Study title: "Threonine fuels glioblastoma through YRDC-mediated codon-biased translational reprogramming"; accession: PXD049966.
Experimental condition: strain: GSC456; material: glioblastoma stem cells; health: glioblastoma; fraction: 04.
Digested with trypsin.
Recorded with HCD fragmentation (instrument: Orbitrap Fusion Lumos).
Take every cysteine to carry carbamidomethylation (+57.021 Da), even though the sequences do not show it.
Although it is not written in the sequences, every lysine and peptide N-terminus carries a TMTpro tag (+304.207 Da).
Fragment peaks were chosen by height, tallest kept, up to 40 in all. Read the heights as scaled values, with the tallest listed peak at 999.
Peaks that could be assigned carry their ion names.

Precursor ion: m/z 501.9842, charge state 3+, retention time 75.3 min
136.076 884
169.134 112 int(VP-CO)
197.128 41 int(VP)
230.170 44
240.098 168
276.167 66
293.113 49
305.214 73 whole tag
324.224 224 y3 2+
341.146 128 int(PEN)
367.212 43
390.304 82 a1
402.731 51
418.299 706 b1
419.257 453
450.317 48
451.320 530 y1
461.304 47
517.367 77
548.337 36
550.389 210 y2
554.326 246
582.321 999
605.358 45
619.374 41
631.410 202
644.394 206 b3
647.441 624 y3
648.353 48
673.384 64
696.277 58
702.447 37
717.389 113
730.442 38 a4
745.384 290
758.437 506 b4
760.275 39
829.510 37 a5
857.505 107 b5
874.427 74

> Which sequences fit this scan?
{"IPENVPVK": "99%"}

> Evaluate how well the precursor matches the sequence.
Taking 501.9845 as the calculated m/z, the error equals -0.7 ppm.

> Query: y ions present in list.
y1, y2 and y3.

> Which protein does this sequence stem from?
Charged multivesicular body protein 6 (CHMP6, Q96FZ7), residues 182 to 189.